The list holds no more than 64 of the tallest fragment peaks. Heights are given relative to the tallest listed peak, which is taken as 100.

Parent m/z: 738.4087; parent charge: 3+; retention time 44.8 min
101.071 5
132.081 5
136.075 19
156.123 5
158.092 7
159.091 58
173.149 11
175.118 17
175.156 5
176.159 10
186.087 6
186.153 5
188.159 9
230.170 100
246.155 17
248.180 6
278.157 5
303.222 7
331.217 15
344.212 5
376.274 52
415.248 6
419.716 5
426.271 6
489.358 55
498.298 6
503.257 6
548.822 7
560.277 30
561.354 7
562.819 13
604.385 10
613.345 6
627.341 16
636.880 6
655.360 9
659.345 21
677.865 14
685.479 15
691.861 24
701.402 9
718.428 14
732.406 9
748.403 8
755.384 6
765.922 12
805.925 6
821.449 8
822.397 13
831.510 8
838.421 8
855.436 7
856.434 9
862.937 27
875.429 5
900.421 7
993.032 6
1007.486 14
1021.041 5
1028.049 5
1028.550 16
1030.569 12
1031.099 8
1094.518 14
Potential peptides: {"[TMT6plex]-TYK[TMT6plex]GSEEELNDIK[TMT6plex]": "99%"}
Monoisotopic mass: 2212.2196 Da; Explained intensity: 46%; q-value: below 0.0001; Protein's organism: Mus musculus; Neutral mass: 2212.204 Da
Assignments: 376.274 is y1; 489.358 is y2; 604.385 is y3; 718.428 is y4; 831.510 is y5; 331.217 is b1; 426.271 is b3++; 498.298 is b5++; 562.819 is b6++; 627.341 is b7++; 691.861 is b8++; 748.403 is b9++; 862.937 is b11++; 701.402 is y4-NH3; 303.222 is a1; 732.406 is p-H2O+++; 136.075 is imm(Y); 230.170 is cleaved tag

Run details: The analysed material came from Mus musculus. Experimental condition: material: CD4+ T cell blasts; extract: streptavidin affinity purification; mixed: p110δ-AviTag vs control pull-down, unstimulated vs TCR-stimulated. Cleaved with trypsin. Acquisition: HCD on Q Exactive Plus.